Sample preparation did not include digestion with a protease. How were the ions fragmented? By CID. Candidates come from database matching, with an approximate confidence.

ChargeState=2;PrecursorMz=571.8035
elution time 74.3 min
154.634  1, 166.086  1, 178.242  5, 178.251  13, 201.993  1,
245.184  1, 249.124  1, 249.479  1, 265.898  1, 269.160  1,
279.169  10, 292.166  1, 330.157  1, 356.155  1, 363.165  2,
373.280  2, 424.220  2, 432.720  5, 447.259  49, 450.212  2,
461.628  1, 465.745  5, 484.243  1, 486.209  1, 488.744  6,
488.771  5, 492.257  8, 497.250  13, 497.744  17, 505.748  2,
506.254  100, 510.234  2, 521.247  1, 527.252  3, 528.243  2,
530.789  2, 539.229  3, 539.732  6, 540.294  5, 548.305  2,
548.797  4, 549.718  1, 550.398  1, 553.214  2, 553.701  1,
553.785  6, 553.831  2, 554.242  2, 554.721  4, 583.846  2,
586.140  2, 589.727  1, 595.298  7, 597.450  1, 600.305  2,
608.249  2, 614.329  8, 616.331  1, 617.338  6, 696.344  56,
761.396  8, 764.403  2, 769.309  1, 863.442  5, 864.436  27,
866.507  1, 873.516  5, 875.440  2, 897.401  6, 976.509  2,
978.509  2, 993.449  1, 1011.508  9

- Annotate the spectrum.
  y2 (279.169) | y4 (447.259) | y5 (548.305) | b4 (595.298) | b5 (696.344) | b7 (864.436) | b7(2+) (432.720) | b8 (1011.508) | b8(2+) (506.254) | b8-18(2+) (497.250) | b8-17(2+) (497.744) | FT internal (249.124)

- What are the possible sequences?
  RYQFTPAFL
P(correct): 99%